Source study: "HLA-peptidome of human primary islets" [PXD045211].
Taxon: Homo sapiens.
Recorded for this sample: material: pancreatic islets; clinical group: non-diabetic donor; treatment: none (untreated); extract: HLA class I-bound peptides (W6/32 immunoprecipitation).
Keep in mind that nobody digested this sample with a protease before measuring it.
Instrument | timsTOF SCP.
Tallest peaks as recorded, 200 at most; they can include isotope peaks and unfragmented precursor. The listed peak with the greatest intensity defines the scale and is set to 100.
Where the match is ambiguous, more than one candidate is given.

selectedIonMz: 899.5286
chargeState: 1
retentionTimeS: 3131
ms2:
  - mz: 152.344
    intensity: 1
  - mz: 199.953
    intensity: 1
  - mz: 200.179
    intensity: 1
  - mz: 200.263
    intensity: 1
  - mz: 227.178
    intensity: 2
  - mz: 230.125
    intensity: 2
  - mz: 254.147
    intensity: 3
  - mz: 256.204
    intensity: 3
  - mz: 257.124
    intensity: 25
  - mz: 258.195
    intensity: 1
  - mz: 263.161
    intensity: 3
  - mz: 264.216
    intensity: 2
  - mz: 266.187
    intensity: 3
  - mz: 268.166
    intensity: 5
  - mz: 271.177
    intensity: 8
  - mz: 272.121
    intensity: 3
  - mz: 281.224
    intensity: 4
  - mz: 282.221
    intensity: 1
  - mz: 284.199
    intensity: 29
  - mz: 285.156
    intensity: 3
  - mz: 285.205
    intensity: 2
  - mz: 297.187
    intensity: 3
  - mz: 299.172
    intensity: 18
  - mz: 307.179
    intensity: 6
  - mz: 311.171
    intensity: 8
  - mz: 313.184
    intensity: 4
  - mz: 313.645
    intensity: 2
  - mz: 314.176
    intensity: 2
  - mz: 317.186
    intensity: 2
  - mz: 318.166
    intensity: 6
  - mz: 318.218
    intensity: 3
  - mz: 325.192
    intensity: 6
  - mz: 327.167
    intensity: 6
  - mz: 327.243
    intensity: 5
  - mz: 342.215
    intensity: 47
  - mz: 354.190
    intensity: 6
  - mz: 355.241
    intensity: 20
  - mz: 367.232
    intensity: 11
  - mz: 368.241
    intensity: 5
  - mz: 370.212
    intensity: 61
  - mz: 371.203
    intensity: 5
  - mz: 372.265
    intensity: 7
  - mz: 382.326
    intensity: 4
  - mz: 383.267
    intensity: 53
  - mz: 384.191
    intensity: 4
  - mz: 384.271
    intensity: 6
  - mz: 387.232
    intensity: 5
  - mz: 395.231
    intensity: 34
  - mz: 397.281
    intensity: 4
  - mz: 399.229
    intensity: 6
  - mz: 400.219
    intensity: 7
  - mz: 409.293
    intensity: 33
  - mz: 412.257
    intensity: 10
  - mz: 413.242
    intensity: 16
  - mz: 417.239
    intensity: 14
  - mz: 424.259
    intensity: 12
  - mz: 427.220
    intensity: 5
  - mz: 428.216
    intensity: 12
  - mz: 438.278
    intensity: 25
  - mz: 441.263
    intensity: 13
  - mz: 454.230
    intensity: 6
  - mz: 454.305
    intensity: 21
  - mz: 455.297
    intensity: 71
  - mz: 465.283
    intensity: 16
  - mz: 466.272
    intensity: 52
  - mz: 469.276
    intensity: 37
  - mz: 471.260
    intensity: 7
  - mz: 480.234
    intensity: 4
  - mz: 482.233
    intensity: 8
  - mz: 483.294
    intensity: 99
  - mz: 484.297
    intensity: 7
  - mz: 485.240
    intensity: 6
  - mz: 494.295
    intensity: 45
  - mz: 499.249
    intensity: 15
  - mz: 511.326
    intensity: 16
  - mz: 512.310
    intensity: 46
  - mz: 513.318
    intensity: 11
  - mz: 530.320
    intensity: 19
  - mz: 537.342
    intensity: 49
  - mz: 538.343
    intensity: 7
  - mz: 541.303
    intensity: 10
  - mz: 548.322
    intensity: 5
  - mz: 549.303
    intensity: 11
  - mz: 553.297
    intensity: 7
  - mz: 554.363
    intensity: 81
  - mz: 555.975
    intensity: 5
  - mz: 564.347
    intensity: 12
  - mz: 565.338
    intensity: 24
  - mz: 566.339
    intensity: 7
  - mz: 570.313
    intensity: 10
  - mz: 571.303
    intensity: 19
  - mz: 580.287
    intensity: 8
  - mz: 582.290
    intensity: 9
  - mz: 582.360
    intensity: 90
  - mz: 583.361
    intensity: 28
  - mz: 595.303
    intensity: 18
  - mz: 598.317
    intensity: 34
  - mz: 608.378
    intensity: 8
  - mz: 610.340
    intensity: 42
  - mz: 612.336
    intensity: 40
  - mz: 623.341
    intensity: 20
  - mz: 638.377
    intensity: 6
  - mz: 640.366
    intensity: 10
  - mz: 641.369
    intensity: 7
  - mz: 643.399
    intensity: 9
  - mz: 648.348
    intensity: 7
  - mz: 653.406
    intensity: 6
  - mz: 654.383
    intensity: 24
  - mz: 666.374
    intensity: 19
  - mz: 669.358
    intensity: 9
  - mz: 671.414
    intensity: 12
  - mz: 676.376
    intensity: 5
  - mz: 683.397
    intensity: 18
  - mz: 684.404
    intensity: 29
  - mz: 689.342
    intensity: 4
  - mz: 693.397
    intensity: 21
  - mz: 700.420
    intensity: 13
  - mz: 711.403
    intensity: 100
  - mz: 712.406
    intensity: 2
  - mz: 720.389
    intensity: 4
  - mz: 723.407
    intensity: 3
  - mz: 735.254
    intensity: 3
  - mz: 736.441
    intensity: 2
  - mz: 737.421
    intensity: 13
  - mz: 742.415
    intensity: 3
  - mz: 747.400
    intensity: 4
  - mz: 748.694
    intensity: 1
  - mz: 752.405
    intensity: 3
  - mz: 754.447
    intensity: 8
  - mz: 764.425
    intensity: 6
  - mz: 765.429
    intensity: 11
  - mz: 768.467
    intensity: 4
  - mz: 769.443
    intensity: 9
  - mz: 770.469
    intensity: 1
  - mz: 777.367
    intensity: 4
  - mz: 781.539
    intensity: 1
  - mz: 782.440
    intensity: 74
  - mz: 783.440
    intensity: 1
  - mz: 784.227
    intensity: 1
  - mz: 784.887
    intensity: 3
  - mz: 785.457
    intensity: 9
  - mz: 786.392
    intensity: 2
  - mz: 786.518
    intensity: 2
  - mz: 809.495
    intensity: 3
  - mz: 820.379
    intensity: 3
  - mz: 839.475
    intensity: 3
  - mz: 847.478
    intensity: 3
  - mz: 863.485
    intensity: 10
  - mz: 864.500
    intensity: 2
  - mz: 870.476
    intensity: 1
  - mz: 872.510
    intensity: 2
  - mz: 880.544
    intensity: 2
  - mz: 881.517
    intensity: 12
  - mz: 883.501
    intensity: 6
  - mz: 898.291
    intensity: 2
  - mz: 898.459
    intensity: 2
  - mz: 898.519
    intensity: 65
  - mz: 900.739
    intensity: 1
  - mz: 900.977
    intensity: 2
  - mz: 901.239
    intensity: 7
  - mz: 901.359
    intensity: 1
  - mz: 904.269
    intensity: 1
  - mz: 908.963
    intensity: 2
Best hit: AQGLLVEAV (98%)
Modified residues: none
Chemical formula: C40H70N10O13
Monoisotopic mass: 898.5124 Da
Backbone bonds with an ion: 7 of 8
From protein: Proteasome subunit beta type-10 (PSMB10, P40306)
Residues: 190-198
Protein's organism: Homo sapiens
What each peak is: 257.124 b3, 284.199 int(GLL), 285.205 int(GLL) isotope, 299.172 int(QGL), 318.166 y3, 342.215 a4, 370.212 b4, 383.267 int(GLLV), 384.271 int(GLLV) isotope, 399.229 y4-H2O, 412.257 int(QGLL), 413.242 int(LVEA), 417.239 y4, 455.297 a5, 465.283 b5-H2O, 466.272 b5-NH3, 483.294 b5, 484.297 b5 isotope, 512.310 y5-H2O, 513.318 y5-H2O isotope, 530.320 y5, 554.363 a6, 564.347 b6-H2O, 565.338 b6-NH3, 566.339 b6-NH3 isotope, 582.360 b6, 583.361 b6 isotope, 643.399 y6, 693.397 b7-H2O, 700.420 y7, 711.403 b7, 712.406 b7 isotope, 754.447 a8, 764.425 b8-H2O, 765.429 b8-NH3, 782.440 b8, 783.440 b8 isotope, 881.517 precursor-H2O